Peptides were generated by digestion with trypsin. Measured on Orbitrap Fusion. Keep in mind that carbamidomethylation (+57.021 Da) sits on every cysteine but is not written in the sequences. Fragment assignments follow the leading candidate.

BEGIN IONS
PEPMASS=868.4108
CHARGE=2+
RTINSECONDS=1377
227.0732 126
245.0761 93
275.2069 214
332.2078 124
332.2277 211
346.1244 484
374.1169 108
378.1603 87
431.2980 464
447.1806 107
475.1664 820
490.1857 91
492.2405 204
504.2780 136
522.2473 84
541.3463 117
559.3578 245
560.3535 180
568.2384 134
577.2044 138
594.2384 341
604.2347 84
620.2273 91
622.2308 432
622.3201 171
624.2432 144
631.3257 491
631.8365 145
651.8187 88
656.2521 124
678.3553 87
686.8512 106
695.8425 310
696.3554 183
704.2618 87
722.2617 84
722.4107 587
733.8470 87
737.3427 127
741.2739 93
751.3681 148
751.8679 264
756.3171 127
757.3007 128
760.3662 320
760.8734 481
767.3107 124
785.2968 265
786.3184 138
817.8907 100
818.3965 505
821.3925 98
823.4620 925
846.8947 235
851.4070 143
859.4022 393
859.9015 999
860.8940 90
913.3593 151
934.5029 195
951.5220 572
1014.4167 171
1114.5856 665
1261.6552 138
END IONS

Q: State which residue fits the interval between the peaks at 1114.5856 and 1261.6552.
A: The step is 147.0696; phenylalanine (F) has residue mass 147.0684 and matches it.

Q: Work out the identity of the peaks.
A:
ion	m/z
y2	275.2069
y3	332.2277
y4	431.2980
y5	559.3578
y6	722.4107
y7	823.4620
y8	951.5220
y9	1114.5856
y10	1261.6552
y10^2	631.3257
y11^2	695.8425
y12^2	760.3662
y13^2	817.8907
b3	346.1244
b4	475.1664
b5	622.2308
b6	785.2968
b7	913.3593
b8	1014.4167
y8-NH3	934.5029
y10-H2O^2	622.3201
y11-H2O^2	686.8512
y12-H2O^2	751.3681
y12-NH3^2	751.8679
b5-H2O	604.2347
a5	594.2384
a6	757.3007
prec-H2O^2	859.4022
prec-NH3^2	859.9015
internal DE	245.0761
internal DEE	374.1169
internal TYQV	492.2405
internal EFYQ	568.2384
y12^2+i	760.8734

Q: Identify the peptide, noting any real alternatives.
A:
1) TDEEFYQTYQVGKK 99%

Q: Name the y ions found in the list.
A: y2, y3, y4, y5, y6, y7, y8, y9, y10, y11, y12 and y13.

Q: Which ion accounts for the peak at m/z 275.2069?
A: For m/z 275.2069, the assignment is y2: the last 2 residues (KK), charge 1+.

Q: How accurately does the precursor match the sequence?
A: Theoretical m/z 868.4123; mass error -1.7 ppm.

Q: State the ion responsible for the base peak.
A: That peak, m/z 859.9015, is prec-NH3^2: the whole peptide after loss of ammonia.